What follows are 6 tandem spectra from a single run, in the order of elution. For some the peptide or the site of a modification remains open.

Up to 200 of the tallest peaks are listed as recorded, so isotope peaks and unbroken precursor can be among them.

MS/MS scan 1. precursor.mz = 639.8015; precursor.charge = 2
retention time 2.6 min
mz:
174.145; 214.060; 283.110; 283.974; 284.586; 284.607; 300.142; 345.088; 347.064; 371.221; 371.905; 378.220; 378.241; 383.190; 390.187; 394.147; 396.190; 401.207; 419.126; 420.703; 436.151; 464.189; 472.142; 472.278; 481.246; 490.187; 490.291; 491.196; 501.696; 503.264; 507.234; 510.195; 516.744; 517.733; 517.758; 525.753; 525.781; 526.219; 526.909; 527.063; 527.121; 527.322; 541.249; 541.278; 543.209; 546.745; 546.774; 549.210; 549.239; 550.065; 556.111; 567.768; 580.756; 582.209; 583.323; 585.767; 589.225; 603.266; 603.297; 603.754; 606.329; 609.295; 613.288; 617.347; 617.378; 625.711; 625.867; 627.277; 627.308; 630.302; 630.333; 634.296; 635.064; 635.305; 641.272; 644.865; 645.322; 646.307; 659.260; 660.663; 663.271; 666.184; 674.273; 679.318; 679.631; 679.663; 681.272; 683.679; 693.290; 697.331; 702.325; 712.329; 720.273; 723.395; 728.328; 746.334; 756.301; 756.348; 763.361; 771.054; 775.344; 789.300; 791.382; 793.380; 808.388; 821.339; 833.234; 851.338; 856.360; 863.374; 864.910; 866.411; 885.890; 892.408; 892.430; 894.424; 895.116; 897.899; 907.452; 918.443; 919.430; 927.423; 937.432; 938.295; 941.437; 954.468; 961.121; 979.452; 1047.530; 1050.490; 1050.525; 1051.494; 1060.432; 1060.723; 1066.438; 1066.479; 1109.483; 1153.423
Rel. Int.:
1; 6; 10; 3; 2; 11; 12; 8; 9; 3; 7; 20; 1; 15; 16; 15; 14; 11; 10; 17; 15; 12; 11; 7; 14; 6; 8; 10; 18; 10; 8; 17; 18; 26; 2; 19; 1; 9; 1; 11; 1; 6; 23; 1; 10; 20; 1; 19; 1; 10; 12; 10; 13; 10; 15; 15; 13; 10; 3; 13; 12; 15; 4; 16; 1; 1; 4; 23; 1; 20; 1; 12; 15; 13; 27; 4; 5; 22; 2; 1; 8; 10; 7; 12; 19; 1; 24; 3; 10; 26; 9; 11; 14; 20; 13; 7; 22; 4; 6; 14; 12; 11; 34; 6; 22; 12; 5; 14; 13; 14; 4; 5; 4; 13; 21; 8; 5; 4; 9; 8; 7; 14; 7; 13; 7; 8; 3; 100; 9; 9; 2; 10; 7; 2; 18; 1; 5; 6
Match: NNASTDADITEK
ID confidence: 99%
Ions assigned: [(979.452, "y9"), (791.382, "y7"), (892.430, "y8"), (525.753, "y10++"), (516.744, "y10-H2O++"), (396.190, "y7++"), (789.300, "b8"), (1051.494, "y10 M+1"), (1050.490, "y10"), (490.291, "y4"), (472.278, "y4-H2O"), (674.273, "b7")]

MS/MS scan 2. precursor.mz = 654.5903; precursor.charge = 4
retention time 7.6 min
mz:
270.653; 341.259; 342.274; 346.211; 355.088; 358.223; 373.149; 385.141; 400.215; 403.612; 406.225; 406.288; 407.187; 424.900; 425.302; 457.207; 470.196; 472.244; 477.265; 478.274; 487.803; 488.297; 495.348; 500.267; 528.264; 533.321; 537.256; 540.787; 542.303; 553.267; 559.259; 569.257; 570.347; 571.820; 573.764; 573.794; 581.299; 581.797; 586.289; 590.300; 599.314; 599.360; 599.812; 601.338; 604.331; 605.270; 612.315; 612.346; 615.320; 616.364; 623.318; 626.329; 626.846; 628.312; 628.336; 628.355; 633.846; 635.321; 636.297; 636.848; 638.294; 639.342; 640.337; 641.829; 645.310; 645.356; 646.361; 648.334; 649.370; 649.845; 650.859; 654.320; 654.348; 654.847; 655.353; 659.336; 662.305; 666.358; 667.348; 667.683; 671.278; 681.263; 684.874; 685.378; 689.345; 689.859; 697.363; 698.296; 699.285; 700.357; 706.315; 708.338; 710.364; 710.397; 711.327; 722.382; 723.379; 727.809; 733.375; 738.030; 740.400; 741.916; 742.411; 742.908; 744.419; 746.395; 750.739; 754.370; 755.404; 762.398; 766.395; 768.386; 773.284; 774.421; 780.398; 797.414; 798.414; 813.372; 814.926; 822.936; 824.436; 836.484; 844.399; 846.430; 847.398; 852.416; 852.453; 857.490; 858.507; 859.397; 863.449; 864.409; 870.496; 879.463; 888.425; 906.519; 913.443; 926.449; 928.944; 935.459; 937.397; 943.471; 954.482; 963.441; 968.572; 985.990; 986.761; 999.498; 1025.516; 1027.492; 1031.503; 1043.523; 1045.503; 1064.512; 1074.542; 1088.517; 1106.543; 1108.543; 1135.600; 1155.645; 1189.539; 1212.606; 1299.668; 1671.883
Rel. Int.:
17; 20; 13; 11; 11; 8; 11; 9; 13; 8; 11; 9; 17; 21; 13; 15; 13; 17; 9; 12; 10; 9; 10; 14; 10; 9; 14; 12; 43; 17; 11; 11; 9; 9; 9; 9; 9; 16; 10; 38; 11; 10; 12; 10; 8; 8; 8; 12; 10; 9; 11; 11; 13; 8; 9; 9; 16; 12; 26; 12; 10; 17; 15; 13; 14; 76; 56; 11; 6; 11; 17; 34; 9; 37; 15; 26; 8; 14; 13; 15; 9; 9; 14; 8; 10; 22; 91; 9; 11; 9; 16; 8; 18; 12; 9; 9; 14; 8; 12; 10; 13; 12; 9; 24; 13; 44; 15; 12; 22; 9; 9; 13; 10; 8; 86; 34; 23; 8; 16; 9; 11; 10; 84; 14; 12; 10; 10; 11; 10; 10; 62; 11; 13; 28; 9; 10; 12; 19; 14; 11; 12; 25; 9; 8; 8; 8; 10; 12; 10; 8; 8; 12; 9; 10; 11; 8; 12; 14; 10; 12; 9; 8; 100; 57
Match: KVIM[+15.9949]SAPPKDDTPIYVM[+15.9949]GINHEK
ID confidence: 90%
Ions assigned: [(1299.668, "b12"), (697.363, "y6"), (844.399, "y7"), (746.395, "b14-H2O++"), (542.303, "b10++"), (659.336, "b18+++"), (943.471, "y8"), (689.859, "b13-H2O++"), (755.404, "b14++"), (341.259, "b3"), (926.449, "y8-NH3"), (472.244, "y8++"), (553.267, "internal-PPKDD"), (640.337, "y5"), (641.829, "b12-NH3++"), (400.215, "b11+++"), (599.812, "b11++"), (1106.543, "y9"), (623.318, "y5-NH3"), (649.845, "y11-H2O++"), (1064.512, "y19++"), (888.425, "y15++"), (628.355, "b6-H2O"), (488.297, "b4"), (700.357, "y12-H2O++"), (968.572, "b9"), (1088.517, "y9-H2O")]

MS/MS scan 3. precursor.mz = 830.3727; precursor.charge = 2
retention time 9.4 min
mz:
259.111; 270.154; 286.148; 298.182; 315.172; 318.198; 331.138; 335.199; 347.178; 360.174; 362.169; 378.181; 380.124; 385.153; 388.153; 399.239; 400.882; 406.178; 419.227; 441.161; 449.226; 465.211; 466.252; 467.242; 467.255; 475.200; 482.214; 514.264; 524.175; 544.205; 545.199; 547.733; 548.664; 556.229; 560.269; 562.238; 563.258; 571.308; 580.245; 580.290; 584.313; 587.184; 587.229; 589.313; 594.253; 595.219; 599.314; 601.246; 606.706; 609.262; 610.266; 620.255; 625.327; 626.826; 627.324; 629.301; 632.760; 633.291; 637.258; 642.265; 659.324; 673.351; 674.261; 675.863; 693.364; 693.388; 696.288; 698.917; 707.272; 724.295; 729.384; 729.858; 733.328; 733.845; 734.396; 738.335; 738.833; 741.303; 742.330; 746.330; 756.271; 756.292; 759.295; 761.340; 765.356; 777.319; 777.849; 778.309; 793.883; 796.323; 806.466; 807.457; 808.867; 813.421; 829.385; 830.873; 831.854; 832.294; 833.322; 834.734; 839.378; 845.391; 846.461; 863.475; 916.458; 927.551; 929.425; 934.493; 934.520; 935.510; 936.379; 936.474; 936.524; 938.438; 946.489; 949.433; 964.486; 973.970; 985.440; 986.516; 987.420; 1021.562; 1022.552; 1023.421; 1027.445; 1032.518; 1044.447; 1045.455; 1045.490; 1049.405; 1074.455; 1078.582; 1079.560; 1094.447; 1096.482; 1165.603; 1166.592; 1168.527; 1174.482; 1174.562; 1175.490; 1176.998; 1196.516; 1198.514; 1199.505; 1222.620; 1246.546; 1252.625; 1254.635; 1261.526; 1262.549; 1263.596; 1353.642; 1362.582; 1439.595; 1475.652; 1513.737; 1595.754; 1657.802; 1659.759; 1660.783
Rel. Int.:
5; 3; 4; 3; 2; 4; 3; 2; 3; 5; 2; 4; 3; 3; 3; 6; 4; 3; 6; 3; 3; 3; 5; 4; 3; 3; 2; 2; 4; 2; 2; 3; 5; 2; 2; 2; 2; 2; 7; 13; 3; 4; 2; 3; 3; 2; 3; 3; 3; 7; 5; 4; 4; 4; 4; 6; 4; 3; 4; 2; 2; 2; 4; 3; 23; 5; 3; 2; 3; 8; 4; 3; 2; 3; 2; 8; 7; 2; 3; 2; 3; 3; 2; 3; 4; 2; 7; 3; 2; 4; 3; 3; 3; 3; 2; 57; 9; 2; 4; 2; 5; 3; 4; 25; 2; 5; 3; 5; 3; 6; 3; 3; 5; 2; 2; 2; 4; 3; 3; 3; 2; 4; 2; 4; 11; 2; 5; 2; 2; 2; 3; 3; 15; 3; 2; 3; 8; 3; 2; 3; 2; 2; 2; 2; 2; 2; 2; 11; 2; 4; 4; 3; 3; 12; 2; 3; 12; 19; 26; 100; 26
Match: SPLTSM[+15.9949]GMSDAFSQGK
ID confidence: 90%
Ions assigned: [(1362.582, "y13"), (1027.445, "y10"), (738.335, "y14++"), (738.833, "y14++ M+1"), (777.849, "y15-H2O++"), (419.227, "y4"), (839.378, "y8"), (1023.421, "b10"), (1261.526, "y12"), (633.291, "b6"), (298.182, "b3"), (1094.447, "b11"), (1475.652, "y14"), (1174.482, "y11"), (315.172, "y3-NH3"), (1175.490, "y11 M+1"), (1439.595, "b14-NH3")]

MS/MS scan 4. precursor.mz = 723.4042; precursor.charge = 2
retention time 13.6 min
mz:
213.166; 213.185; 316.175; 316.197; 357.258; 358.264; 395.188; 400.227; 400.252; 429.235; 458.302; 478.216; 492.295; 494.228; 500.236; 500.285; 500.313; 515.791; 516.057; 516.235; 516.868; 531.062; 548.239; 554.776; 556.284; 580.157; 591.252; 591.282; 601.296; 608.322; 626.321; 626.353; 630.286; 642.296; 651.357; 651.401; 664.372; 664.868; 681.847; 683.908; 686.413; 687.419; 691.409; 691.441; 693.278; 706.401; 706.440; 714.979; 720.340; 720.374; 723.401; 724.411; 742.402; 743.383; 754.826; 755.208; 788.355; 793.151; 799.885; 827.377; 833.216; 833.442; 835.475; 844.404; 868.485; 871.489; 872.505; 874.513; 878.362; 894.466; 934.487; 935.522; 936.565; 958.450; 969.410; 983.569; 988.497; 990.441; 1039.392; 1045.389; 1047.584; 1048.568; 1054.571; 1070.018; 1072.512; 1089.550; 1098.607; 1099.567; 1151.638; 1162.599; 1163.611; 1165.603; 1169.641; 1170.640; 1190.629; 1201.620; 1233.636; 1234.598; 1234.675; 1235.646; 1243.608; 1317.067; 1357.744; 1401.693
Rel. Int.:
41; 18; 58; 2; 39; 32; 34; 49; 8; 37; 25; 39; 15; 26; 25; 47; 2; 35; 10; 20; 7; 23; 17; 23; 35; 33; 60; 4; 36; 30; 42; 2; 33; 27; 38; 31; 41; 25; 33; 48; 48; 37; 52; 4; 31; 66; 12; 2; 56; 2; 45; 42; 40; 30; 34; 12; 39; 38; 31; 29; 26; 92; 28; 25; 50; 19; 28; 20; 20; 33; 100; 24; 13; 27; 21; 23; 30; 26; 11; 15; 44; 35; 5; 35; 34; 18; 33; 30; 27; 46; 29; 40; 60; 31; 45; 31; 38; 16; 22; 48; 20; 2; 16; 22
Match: VLADLTM[+15.9949]LDTPIK
ID confidence: 99%
Ions assigned: [(934.487, "y8"), (833.442, "y7"), (1169.641, "y11-CH4SO"), (686.413, "y6"), (1162.599, "y10"), (723.401, "p++"), (1047.584, "y9"), (1233.636, "y11"), (687.419, "y6 M+1"), (1098.607, "y10-CH4SO"), (1170.640, "y11-CH4SO M+1"), (988.497, "b9"), (608.322, "y11-H2O++"), (1163.611, "y10 M+1"), (458.302, "y4"), (983.569, "y9-CH4SO"), (1089.550, "b10")]

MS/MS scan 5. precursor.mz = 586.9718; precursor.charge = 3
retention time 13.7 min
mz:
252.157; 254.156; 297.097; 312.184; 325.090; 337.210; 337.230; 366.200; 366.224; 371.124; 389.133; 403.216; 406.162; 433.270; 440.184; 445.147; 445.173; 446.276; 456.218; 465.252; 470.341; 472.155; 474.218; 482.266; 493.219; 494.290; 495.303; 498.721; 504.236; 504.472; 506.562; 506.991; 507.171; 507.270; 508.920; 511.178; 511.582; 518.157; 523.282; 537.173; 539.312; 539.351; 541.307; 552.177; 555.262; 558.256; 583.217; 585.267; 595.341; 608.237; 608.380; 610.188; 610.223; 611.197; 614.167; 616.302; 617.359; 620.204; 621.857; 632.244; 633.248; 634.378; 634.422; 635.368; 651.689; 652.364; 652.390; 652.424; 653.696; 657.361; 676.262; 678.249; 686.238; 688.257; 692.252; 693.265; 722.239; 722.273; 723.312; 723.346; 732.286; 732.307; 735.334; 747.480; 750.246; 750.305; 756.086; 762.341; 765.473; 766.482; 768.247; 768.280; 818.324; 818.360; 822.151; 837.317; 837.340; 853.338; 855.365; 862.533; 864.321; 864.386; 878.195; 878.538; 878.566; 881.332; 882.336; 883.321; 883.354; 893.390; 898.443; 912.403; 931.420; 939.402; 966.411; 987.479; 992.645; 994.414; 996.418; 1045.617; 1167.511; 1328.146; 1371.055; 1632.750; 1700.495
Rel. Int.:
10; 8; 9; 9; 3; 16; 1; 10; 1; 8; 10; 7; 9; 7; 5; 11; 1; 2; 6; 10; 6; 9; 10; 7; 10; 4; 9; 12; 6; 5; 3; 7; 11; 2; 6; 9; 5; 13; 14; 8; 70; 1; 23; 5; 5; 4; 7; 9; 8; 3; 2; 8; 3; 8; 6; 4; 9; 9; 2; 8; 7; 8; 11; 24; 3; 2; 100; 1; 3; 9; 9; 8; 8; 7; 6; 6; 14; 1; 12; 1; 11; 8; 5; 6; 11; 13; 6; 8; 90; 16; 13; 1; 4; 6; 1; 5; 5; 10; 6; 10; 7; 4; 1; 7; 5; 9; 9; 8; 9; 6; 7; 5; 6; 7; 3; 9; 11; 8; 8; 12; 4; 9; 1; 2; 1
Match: MTM[+15.9949]DDTGLLLIGGLHR
ID confidence: 45%
Other possibilities: M[+15.9949]TMDDTGLLLIGGLHR - 45%
The peaks do not settle the modification site.
Ions assigned, taking the likeliest candidate: [(652.390, "y6"), (765.473, "y7"), (539.312, "y5"), (635.368, "y6-NH3"), (766.482, "y7 M+1"), (768.247, "b7"), (750.246, "b7-H2O"), (853.338, "a8"), (465.252, "y4-NH3"), (389.133, "internal-DDTG"), (882.336, "b8 M+1"), (312.184, "y2"), (881.332, "b8"), (610.188, "b5"), (994.414, "b9"), (878.566, "y8")]

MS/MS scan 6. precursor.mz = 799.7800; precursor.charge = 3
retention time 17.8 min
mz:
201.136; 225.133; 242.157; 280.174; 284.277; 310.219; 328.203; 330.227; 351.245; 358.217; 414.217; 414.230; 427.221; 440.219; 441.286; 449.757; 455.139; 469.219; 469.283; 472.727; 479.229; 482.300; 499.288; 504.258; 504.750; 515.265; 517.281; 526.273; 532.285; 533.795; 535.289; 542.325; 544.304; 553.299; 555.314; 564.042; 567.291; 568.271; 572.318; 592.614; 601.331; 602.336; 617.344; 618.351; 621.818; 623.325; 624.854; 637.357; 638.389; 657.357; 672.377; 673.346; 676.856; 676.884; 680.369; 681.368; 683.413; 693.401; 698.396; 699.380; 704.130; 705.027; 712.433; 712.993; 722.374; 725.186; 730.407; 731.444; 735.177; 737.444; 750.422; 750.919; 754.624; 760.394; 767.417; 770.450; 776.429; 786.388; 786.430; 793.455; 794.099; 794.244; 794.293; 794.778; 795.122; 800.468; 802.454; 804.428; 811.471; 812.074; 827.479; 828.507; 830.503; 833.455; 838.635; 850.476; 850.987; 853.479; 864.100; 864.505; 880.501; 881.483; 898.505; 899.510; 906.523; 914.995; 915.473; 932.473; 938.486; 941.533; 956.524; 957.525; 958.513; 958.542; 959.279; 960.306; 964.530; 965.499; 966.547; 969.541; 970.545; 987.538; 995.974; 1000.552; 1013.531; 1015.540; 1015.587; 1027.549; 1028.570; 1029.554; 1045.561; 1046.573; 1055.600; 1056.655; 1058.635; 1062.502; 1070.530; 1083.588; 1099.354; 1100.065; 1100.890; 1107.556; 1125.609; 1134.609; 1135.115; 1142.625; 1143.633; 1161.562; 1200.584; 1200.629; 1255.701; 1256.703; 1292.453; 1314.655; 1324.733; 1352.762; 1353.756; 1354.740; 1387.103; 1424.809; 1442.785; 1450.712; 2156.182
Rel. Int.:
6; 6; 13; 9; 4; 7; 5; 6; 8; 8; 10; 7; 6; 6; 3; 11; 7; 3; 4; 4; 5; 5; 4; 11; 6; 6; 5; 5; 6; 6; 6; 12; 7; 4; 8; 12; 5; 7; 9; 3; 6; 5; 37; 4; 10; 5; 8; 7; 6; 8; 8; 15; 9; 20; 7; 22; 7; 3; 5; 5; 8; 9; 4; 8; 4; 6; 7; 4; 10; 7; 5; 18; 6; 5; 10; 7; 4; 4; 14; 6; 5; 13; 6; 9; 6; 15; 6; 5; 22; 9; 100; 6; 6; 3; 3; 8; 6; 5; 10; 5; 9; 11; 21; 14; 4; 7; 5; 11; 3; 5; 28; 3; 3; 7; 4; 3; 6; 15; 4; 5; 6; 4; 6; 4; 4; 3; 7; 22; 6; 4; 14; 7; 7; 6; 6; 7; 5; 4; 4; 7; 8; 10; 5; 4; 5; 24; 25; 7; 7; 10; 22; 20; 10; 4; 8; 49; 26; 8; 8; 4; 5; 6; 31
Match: LQGGLTQLSFPLSVEPILGHYK
ID confidence: 99%
Ions assigned: [(827.479, "y7"), (1352.762, "y12"), (617.344, "y5"), (2156.182, "y20"), (956.524, "y8"), (1353.756, "y12 M+1"), (1143.633, "b11 M+1"), (1142.625, "b11"), (1255.701, "b12"), (811.471, "b8"), (898.505, "b9"), (676.884, "y12++"), (1256.703, "b12 M+1"), (899.510, "b9 M+1"), (1045.561, "b10"), (881.483, "b9-NH3"), (504.258, "y4"), (880.501, "b9-H2O"), (1324.733, "b13-H2O"), (850.476, "y15++"), (1055.600, "y9"), (680.369, "b7-H2O"), (1046.573, "b10 M+1"), (793.455, "b8-H2O"), (750.422, "y13++"), (794.099, "p-NH3+++"), (1125.609, "b11-NH3"), (553.299, "b6-NH3"), (469.283, "b5"), (618.351, "y5 M+1"), (441.286, "a5"), (957.525, "y8 M+1")]

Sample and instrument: Protease for the digest: trypsin.